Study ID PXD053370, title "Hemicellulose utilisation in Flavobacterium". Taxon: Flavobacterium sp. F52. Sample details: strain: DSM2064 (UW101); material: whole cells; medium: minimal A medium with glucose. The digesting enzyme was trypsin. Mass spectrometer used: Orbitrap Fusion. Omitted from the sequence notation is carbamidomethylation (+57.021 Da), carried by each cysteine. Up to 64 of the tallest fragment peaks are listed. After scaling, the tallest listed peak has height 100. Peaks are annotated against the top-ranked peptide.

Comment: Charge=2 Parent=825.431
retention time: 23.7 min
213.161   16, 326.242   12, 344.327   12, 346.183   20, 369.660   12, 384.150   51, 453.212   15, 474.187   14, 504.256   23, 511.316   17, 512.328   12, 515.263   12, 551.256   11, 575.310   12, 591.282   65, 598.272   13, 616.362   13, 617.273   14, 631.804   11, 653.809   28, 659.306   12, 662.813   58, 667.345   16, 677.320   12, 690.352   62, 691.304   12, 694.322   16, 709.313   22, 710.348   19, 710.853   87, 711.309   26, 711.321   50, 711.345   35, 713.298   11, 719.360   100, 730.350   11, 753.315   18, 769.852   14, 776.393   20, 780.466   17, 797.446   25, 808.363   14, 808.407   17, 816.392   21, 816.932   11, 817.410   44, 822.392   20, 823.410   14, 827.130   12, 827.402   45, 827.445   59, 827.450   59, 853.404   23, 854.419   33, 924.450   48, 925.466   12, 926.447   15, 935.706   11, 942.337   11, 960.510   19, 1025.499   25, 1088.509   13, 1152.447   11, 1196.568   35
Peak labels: y3 +GNR at 346.183, y5 +GT at 504.256, y6 +S at 591.282, y7 +V at 690.352, y8 +Y at 853.404, y9 +A at 924.450, y10 +T at 1025.499, y12 +GN at 1196.568, y13++ +Q at 662.813, y14++ +L at 719.360, b2 +VI at 213.161, b3 +L at 326.242, b5 +QG at 511.316, b8 +NTA at 797.446, b9 +Y at 960.510, y13-H2O++ at 653.809, y14-H2O++ at 710.348, y14-NH3++ at 710.853, prec-NH3++ at 816.932
Best match: VILQGNTAYVSGTGNR [0.99]
Formula: C70H116N22O24 | Share of listed intensity explained: 43% | Cleavages seen: 11 of 15 | Neutral mass: 1648.847 Da | Residues the ladder does not order: V1-I2, G12-T13, G14-R16